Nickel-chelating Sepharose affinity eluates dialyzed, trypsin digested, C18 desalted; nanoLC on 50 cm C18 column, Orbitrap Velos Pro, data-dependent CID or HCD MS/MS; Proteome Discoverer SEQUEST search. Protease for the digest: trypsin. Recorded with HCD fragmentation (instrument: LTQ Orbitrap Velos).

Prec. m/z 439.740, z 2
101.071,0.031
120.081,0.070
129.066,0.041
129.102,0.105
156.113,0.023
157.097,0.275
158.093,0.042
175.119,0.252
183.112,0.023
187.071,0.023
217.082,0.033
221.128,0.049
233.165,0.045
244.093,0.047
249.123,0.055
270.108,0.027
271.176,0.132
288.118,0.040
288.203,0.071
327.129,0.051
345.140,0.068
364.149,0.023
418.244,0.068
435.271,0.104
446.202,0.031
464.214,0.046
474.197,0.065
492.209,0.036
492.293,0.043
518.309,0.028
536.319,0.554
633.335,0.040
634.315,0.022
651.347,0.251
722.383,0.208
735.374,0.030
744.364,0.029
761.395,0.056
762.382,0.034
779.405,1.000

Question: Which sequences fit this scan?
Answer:
#1 VGADTFIR - very strong

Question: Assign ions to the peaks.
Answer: 175.119: y1; 288.203: y2; 435.271: y3; 536.319: y4; 651.347: y5; 722.383: y6; 779.405: y7; 157.097: b2; 158.093: y1-NH3; 271.176: y2-NH3; 418.244: y3-NH3; 518.309: y4-H2O; 633.335: y5-H2O; 634.315: y5-NH3; 761.395: y7-H2O; 762.382: y7-NH3; 129.102: a2; 101.071: internal-GA-CO; 129.066: internal-GA; 187.071: internal-AD; 217.082: internal-DT; 221.128: internal-TF-CO; 244.093: internal-GAD; 249.123: internal-TF; 270.108: internal-ADT-H2O; 288.118: internal-ADT; 345.140: internal-GADT; 364.149: internal-DTF; 120.081: Imm-F

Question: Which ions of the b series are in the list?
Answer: b2.

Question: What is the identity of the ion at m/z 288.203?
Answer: m/z 288.203 is assigned as y2, that is, the last 2 residues (IR), charge 1+.

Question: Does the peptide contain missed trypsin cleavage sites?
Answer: None.

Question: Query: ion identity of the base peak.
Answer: m/z 779.405 is assigned as y7, that is, the last 7 residues (GADTFIR), charge 1+.